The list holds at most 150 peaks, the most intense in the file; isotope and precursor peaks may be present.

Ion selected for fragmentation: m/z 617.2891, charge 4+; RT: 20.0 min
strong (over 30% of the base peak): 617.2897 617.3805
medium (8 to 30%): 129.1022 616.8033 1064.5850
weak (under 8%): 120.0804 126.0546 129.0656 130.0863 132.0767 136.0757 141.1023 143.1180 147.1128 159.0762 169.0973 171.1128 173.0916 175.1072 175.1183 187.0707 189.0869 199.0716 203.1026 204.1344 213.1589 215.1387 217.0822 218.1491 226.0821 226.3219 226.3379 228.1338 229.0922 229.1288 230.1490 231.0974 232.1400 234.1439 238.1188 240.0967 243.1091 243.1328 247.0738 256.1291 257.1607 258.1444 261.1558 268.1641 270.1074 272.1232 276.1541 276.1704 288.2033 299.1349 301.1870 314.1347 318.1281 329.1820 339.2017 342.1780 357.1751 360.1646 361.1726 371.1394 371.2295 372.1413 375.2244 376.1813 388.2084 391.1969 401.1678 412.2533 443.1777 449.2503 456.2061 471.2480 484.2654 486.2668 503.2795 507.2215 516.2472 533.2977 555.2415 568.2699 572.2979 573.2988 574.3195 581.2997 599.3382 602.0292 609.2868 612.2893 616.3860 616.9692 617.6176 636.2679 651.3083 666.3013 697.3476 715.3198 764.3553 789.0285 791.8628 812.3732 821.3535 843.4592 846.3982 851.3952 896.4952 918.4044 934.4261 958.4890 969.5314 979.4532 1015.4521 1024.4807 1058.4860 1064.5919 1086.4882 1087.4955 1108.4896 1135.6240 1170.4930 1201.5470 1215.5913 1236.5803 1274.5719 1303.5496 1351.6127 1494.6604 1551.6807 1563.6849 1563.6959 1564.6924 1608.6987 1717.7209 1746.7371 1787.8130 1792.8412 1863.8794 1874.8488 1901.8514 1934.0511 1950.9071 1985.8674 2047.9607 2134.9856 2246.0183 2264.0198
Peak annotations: y1-H2O = 129.1022, y1-NH3 = 130.0863, y1 = 147.1128, a2 = 175.1072, b2 = 203.1026, int. PSA-H2O = 238.1188, int. PSA = 256.1291, y2 = 261.1558, int. SPS = 272.1232, int. ATK = 301.1870, b3-H2O = 314.1347, int. TES = 318.1281, int. PSAT = 357.1751, y3 = 376.1813, b4-H2O = 401.1678, int. KPDD = 456.2061, y4 = 507.2215, b16+++ = 568.2699, precursor++++ = 617.2897, y5 = 636.2679, y6 = 764.3553, y21+++ = 789.0285, y14++ = 846.3982, y7 = 851.3952, y8 = 979.4532, y18++ = 1024.4807, y9 = 1108.4896, y10 = 1236.5803, y11 = 1351.6127, y13 = 1563.6959, y13 isotope = 1564.6924, y15 = 1792.8412, y16 = 1863.8794, y17 = 1950.9071, y18 = 2047.9607, y19 = 2134.9856, y20-H2O = 2246.0183, y20 = 2264.0198
Best match: TTESPSATKPDDKEQSKEMN(deam)NK
Confidence: 0.95
Chemical formula: C99H164N28O43S
Calculated mass: 2465.1228 Da
Error: +1.8 ppm
Matched intensity: 52%
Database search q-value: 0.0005
Precursor neutral mass: 2465.127 Da

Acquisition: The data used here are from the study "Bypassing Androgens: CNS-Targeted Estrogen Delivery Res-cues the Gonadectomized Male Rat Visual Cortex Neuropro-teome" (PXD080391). Sample from Rattus norvegicus. The study asks how androgen deprivation by orchiectomy changes the visual cortex proteome of male Brown Norway rats. It also tests whether brain-targeted estradiol delivery from DHED prodrug eye drops reverses these changes. The discovery comparison is intact (naive) versus orchiectomized rats, n=5 each; a second set compares orchiectomized rats given DHED or vehicle eye drops for 21 days. Protein cleavage by trypsin. Spectra from Orbitrap Exploris 480.